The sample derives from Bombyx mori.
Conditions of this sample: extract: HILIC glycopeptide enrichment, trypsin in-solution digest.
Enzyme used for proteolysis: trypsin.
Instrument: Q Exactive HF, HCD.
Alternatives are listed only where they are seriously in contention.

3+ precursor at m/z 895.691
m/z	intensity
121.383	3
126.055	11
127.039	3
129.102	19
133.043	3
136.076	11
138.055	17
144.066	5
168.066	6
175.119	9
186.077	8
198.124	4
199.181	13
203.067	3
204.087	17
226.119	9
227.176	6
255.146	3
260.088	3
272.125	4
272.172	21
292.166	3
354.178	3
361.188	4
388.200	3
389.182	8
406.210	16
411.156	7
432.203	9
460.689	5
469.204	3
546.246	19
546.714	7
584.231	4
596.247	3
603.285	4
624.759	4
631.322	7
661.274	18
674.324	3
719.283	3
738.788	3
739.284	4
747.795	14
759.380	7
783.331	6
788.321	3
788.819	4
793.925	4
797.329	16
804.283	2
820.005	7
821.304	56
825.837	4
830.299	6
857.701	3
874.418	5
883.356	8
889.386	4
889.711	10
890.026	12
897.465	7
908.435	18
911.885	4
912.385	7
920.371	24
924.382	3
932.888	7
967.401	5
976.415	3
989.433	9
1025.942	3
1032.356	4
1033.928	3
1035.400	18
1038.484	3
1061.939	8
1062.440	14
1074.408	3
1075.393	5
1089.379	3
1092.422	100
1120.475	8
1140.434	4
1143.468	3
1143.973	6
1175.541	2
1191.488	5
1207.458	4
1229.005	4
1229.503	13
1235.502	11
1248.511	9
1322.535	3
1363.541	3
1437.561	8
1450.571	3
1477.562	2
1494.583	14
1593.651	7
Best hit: KYNPQQDDMDSDGVGDVC(+57.02)DNC(+57.02)PR - confident
Calculated monoisotopic mass: 2684.0537 Da
Protein match: TSP C-terminal domain-containing protein (A0A8R2R0G2)
Protein positions: 752-774
Marked peaks: 1092.422 [y9]; 821.304 [y6]; 920.371 [y7]; 272.172 [y2]; 546.246 [y4]; 1035.400 [y8]; 661.274 [y5]; 797.329 [b14^2]; 406.210 [b3]; 1494.583 [b13]; 747.795 [b13^2]; 890.026 [parent-NH3^3]; 136.076 [imm Y]; 1235.502 [b10]; 226.119 [internal PQ]; 175.119 [y1]; 432.203 [y3]; 1248.511 [y11]; 989.433 [b8]; 883.356 [b16^2]; 1120.475 [b9]; 1437.561 [b12]; 389.182 [b3-NH3]; 759.380 [b6]; 1593.651 [b14]; 631.322 [b5]; 932.888 [b17^2]; 546.714 [y9^2]; 411.156 [y6^2]; 1075.393 [y9-NH3]; 1191.488 [y10]; 460.689 [y7^2]; 198.124 [internal PQ-CO]; 1140.434 [y20^2]; 788.819 [b14-NH3^2]; 624.759 [y11^2]; 1207.458 [b21^2]; 825.837 [b15^2]; 739.284 [b13-NH3^2]; 584.231 [internal PQQDD]; 272.125 [internal DGV]; 388.200 [b3-H2O]; 788.321 [b14-H2O^2]; 354.178 [internal PQQ]; 1363.541 [y12]; 596.247 [y10^2]; 292.166 [b2]; 469.204 [internal PQQD]; 1322.535 [b11]; 1074.408 [y9-H2O]; 203.067 [internal DS]; 260.088 [internal SDG]; 133.043 [imm C(cam)]; 719.283 [b12^2]; 255.146 [y2-NH3]; 924.382 [b17-NH3^2]; 1450.571 [y13]; 738.788 [b13-H2O^2]; 804.283 [y6-NH3]; 1477.562 [b13-NH3]